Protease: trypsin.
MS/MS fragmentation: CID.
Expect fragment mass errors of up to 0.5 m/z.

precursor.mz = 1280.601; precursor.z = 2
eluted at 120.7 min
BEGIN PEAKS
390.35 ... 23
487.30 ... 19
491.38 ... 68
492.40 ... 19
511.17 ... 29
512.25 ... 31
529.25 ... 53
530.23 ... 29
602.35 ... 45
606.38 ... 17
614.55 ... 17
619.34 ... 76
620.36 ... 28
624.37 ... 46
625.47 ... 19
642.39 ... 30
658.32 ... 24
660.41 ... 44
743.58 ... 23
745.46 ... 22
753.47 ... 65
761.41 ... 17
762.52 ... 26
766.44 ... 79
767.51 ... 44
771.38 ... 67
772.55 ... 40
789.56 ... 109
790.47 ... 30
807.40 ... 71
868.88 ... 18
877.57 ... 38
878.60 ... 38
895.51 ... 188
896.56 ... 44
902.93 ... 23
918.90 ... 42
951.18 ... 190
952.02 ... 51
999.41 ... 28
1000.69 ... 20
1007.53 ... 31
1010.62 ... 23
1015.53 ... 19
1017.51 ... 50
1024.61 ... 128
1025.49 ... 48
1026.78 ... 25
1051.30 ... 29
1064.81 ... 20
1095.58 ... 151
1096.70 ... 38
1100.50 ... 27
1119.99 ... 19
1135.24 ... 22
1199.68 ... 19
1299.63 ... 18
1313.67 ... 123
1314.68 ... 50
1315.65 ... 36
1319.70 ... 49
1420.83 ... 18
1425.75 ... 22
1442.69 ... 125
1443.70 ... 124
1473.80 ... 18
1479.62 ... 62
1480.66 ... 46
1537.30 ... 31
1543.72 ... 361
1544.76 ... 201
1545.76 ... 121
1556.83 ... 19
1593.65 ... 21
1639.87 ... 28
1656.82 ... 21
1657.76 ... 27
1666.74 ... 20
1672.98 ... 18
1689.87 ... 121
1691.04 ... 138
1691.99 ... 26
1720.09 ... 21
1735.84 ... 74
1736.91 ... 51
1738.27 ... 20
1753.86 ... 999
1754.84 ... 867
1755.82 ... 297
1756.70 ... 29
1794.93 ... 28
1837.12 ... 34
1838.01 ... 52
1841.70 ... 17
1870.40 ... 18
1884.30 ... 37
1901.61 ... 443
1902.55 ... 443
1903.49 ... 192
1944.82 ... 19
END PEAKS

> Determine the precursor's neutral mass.
(m/z − 1.00728) × 2 = 2559.187 Da.

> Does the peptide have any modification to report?
Modified: yes (oxidation on M14).

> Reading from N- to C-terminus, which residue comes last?
R = arginine.

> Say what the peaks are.
390.35 (y3 +SQR); 491.38 (y4 +T); 619.34 (y5 +Q); 766.44 (y6 +F); 895.51 (y7 +E); 1024.61 (y8 +E); 1095.58 (y9 +A); 1313.67 (y11 +AM(ox)); 1442.69 (y12 +E); 1543.72 (y13 +T); 1656.82 (y14 +I); 1753.86 (y15 +P); 951.18 (y16^2+ +F); 660.41 (b7); 807.40 (b8 +F); 1017.51 (b10 +PI); 1794.93 (b17); 602.35 (y5-17); 1007.53 (y8-17); 1425.75 (y12-17); 1639.87 (y14-17); 1735.84 (y15-18); 642.39 (b7-18); 789.56 (b8-18); 492.40 (y4 13C); 620.36 (y5 13C); 767.51 (y6 13C); 790.47 (b8-18 13C); 896.56 (y7 13C); 1025.49 (y8 13C); 1096.70 (y9 13C); 1314.68 (y11 13C); 1443.70 (y12 13C); 1544.76 (y13 13C); 1657.76 (y14 13C); 1754.84 (y15 13C)

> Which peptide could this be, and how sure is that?
IDGSSTVFPITEAM(ox)AEEFQTSQR
Reliability: firm